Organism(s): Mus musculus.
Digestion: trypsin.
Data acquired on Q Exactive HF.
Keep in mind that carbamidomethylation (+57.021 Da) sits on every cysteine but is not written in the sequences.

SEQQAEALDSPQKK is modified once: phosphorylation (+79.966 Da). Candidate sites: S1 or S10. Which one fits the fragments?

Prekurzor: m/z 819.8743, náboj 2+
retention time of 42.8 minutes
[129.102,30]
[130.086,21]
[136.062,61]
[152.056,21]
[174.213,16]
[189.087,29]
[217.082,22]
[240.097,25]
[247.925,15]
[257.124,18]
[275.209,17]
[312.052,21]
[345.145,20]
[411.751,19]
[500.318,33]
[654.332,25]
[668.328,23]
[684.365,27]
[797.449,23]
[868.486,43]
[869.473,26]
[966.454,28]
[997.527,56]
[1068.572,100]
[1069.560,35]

On the basis of b2 at 217.082, b3 at 345.145 and y8 at 966.454, the site that fits is S10, not S1. Modified at S10: SEQQAEALDS(+79.97)PQKK.

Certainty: 99%
Peak annotations:
- y1-H2O, 129.102
- y1-NH3, 130.086
- a2, 189.087
- b2, 217.082
- internal-QQ, 257.124
- y2, 275.209
- b3, 345.145
- y4, 500.318
- y6-H3PO4, 684.365
- y7-H3PO4, 797.449
- y8-H3PO4, 868.486
- y8, 966.454
- y9-H3PO4, 997.527
- y10-H3PO4, 1068.572